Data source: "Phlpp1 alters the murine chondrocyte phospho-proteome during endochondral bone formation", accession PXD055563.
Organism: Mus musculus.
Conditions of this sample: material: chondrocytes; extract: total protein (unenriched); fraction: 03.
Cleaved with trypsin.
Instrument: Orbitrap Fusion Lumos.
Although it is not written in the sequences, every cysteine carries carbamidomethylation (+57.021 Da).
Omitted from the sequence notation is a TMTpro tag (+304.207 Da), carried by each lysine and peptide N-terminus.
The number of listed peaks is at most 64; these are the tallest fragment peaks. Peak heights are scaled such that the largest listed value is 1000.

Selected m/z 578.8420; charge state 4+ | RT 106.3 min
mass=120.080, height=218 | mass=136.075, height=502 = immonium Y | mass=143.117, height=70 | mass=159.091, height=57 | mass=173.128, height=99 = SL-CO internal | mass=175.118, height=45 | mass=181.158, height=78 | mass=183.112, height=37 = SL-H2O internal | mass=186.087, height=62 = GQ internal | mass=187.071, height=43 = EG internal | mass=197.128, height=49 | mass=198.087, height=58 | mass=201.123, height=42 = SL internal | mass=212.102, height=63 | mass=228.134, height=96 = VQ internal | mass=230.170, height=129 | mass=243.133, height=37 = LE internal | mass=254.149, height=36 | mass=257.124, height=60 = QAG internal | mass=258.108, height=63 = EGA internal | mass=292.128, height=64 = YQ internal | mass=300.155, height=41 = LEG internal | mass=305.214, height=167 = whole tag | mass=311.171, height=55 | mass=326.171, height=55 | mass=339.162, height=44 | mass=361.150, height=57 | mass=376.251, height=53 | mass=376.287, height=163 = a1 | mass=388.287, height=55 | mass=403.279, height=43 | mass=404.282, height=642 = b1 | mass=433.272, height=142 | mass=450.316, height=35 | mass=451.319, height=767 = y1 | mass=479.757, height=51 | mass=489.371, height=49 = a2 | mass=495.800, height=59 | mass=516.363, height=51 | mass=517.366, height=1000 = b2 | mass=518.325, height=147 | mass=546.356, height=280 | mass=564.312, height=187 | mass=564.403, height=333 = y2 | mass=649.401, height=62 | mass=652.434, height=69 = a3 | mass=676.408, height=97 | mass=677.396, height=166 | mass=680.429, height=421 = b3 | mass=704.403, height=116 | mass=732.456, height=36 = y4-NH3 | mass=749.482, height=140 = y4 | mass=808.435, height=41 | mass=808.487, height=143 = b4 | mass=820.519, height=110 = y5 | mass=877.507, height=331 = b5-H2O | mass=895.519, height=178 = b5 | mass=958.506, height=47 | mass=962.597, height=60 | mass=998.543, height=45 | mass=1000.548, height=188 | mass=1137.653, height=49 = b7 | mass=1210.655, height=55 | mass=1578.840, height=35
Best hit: VIYQSLEGAVQAGQLK
How sure: very strong
PTMs: only the fixed ones
Monoisotopic mass: 2311.3397 Da
Intensity explained: 65%
Cleavages seen: 10 of 15
Order not shown by the fragments: L6-E7, G8-Q11, G13-Q14